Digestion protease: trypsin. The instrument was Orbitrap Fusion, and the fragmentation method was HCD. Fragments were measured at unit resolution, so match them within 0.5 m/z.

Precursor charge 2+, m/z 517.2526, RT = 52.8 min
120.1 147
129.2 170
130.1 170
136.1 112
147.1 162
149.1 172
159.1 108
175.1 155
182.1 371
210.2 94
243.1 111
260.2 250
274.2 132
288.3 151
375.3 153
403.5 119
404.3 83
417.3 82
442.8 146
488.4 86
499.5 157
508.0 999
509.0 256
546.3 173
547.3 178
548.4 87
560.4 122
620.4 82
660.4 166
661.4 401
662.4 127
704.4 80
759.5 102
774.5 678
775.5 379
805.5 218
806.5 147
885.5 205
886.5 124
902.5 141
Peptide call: MQLN(deam)EELR
P(correct): 98%
Could also be: nothing close
Modified residues: deamidation on N4
Calculated mass: 1032.4910 Da
Error: -0.3 ppm
Bonds covered: 7 of 7
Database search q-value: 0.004
Observed mass: 1032.491 Da
Residues the ladder does not order: none
Fragment assignments: 175.1 y1+, 288.3 y2+, 417.3 y3+, 546.3 y4+, 661.4 y5+, 774.5 y6+, 902.5 y7+, 260.2 b2+, 488.4 b4+, 885.5 y7-NH3+, 243.1 b2-NH3+, 508.0 prec-H2O++, 662.4 y5+ iso1, 775.5 y6+ iso1, 886.5 y7-NH3+ iso1